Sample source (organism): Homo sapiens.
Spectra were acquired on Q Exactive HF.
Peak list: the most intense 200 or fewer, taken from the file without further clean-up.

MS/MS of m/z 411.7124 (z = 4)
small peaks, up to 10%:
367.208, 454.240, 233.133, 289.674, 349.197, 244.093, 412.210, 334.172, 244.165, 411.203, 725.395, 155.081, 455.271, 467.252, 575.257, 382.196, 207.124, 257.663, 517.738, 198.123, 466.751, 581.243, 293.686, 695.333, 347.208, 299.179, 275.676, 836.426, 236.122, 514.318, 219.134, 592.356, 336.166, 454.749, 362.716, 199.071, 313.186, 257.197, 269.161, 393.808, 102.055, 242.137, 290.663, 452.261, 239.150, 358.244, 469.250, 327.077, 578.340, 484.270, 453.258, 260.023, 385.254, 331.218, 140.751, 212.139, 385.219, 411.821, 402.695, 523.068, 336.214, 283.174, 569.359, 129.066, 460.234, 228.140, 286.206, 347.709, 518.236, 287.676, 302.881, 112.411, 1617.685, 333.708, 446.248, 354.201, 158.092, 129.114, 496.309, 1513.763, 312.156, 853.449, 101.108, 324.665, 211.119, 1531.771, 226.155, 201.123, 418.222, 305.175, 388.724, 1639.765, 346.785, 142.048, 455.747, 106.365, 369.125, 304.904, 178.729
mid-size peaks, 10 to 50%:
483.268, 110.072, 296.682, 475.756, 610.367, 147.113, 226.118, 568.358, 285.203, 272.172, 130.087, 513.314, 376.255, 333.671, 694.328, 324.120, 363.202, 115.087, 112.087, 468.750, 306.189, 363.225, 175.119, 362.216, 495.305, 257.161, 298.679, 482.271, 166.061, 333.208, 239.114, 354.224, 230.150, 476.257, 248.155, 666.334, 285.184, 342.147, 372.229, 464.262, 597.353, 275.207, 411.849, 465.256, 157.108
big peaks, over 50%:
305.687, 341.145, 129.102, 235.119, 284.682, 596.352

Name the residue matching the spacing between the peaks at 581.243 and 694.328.
Gap 113.085: leucine or isoleucine (L/I), residue mass 113.084.

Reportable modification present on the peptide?
Yes: phosphorylation on S3.

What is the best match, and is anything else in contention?
RKS(ph)ELPQDPHTKK - 99%

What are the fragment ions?
147.113: y1, 275.207: y2, 376.255: y3, 513.314: y4, 257.161: y4++, 610.367: y5, 305.687: y5++, 725.395: y6, 363.202: y6++, 853.449: y7, 475.756: y8++, 285.203: b2, 581.243: b4, 694.328: b5, 517.738: b8++, 129.102: y1-H2O, 130.087: y1-NH3, 257.197: y2-H2O, 358.244: y3-H2O, 495.305: y4-H2O, 248.155: y4-H2O++, 592.356: y5-H2O, 296.682: y5-H2O++, 836.426: y7-NH3, 418.222: y7-H2O++, 466.751: y8-H2O++, 354.224: b3-H3PO4, 483.268: b4-H3PO4, 242.137: b4-H3PO4++, 596.352: b5-H3PO4, 298.679: b5-H3PO4++, 347.208: b6-H3PO4++, 468.750: b8-H3PO4++, 129.114: a1, 666.334: a5, 198.123: int. PQ-CO, 207.124: int. PH-CO, 211.119: int. HT-CO, 212.139: int. TK-H2O, 226.118: int. PQ, 230.150: int. TK, 235.119: int. PH, 239.114: int. HT, 244.093: int. QD, 336.166: int. PHT, 341.145: int. PQD, 349.197: int. HTK-H2O, 367.208: int. HTK, 464.262: int. PHTK, 575.257: int. PQDPH, 101.108: imm. K, 102.055: imm. E, 110.072: imm. H, 112.087: imm. R-NH3, 236.122: int. PH isotope, 257.663: y4++ isotope, 286.206: b2 isotope, 299.179: b5-H3PO4++ isotope, 306.189: y5++ isotope, 342.147: int. PQD isotope, 347.709: b6-H3PO4++ isotope, 467.252: y8-H2O++ isotope, 469.250: b8-H3PO4++ isotope, 476.257: y8++ isotope, 484.270: b4-H3PO4 isotope, 496.309: y4-H2O isotope, 514.318: y4 isotope, 518.236: b8++ isotope, 597.353: b5-H3PO4 isotope, 695.333: b5 isotope